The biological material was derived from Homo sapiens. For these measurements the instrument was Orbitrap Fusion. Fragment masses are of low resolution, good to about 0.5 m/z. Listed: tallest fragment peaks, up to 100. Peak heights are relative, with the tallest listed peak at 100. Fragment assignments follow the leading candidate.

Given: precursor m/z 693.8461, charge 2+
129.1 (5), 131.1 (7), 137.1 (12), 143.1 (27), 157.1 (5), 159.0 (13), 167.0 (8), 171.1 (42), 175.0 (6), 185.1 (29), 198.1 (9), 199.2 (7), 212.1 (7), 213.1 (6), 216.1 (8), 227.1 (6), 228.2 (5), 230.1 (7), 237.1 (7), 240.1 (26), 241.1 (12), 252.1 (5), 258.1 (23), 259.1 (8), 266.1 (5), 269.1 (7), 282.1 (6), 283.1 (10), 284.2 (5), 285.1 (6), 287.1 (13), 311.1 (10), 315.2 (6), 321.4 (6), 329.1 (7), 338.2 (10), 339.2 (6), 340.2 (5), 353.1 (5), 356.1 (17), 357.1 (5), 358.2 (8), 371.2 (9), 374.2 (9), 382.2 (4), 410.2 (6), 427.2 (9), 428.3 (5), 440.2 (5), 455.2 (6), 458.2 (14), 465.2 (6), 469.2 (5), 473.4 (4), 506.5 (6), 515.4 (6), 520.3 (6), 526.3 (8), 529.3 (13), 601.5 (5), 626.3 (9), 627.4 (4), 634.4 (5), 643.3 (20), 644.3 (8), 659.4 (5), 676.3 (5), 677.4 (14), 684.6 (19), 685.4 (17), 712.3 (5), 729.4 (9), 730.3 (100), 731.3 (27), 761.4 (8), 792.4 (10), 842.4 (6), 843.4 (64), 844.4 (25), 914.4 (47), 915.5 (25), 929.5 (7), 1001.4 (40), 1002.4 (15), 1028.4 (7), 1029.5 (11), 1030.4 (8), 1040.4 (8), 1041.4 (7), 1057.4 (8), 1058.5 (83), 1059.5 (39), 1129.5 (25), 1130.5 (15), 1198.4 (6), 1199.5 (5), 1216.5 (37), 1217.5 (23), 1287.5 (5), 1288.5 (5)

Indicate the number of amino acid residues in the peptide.
Residues: 15.

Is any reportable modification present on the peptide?
Yes, the following: a heavy SILAC label on R15.

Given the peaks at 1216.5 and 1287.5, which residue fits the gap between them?
Peak-to-peak difference 71.0; matches alanine (A), residue mass 71.0.

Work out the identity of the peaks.
y1 +R(+10.01) at 185.1; y3 +GE at 371.2; y4 +S at 458.2; y5 +A at 529.3; y6 +N at 643.3; y7 +S at 730.3; y8 +I at 843.4; y9 +A at 914.4; y10 +S at 1001.4; y11 +G at 1058.5; y12 +A at 1129.5; y13 +S at 1216.5; y14 +A at 1287.5; b2 +VA at 171.1; b3 +S at 258.1; b4 +A at 329.1; b11 at 929.5; y1-H2O at 167.0; y3-H2O at 353.1; y4-H2O at 440.2; y6-NH3 at 626.3; y7-H2O at 712.3; y11-H2O at 1040.4; b3-H2O at 240.1; b4-H2O at 311.1; b6-H2O at 455.2; b7-H2O at 526.3; a2 at 143.1; a3 at 230.1; a5 at 358.2; y6-NH3 isotope at 627.4; y7 isotope at 731.3; y8 isotope at 844.4; y9 isotope at 915.5; y10 isotope at 1002.4; y11 isotope at 1059.5; y12 isotope at 1130.5; y13 isotope at 1217.5; y14 isotope at 1288.5

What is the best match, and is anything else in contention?
* VASAGSAISNASGER(+10.01) - confident, 99%

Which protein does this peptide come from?
E3 ubiquitin-protein ligase MIB1 (MIB1, Q86YT6), residues 400 to 414.

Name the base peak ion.
The identity of the m/z 730.3 peak is y7: the last 7 residues (SNASGER), charge 1+.

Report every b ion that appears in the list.
b2, b3, b4 and b11.